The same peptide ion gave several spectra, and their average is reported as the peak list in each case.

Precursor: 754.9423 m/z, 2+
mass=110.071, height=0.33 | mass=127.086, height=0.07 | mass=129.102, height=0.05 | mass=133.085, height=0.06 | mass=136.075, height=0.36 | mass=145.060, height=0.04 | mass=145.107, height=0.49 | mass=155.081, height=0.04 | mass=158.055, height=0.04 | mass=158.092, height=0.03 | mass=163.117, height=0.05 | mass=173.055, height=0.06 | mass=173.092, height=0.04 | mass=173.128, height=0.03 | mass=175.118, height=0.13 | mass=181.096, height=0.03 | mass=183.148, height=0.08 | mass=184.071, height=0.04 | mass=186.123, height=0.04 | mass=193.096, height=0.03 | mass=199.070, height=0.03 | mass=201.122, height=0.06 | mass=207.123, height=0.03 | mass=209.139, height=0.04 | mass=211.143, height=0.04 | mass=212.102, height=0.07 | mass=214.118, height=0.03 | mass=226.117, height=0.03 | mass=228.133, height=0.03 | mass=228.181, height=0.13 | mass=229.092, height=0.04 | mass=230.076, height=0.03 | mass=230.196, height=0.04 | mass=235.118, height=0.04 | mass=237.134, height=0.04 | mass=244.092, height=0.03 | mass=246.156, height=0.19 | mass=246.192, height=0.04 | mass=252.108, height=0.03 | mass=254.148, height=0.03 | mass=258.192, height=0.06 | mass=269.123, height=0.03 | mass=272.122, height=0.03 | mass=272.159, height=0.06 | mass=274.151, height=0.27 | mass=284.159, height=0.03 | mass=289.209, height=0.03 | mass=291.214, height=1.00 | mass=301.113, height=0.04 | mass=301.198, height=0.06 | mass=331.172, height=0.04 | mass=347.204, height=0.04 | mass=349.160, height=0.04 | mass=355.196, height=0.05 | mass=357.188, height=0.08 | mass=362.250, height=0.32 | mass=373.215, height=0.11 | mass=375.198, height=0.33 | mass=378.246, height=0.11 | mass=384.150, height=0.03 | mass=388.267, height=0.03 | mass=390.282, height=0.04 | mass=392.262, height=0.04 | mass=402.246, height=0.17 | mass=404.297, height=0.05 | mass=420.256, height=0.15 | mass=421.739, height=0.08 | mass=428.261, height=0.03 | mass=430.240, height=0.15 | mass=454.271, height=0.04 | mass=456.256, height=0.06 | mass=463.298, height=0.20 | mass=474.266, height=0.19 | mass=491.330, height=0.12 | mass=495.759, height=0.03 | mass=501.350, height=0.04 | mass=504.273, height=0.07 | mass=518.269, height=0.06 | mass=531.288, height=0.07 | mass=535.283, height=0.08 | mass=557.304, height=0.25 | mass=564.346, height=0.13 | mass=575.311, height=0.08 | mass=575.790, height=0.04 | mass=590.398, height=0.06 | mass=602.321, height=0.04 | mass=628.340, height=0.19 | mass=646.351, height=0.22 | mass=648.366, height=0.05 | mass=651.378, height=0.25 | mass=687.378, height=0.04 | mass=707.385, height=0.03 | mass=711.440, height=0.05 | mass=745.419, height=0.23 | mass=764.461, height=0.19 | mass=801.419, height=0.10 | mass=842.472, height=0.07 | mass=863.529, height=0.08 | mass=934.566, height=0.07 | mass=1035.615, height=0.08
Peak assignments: tag ion 145.107, int. TA-H2O 155.081, int. TA 173.092, int. TV-CO 173.128, int. TV 201.122, a1 246.156, int. VTA-H2O 254.148, int. VTA 272.159, b1 274.151, y1 291.214, a2 347.204, b2-H2O 357.188, y2 362.250, b2 375.198, b3-H2O 456.256, y3 463.298, b3 474.266, b4-H2O 557.304, y4 564.346, b4 575.311, b5-H2O 628.340, b5 646.351, y5 651.378, b6 745.419, y6 764.461, y7 863.529, y8 934.566, y9 1035.615
Candidate: (itraq4)-ETVTAVLSTTAK(itraq4)
Match probability: 0.99
Calculated monoisotopic mass: 1507.8701 Da
Share of listed intensity explained: 54%
Bonds covered: 11 of 11

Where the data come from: Sampled organism(s): Plasmodium falciparum. The method of fragmentation was HCD.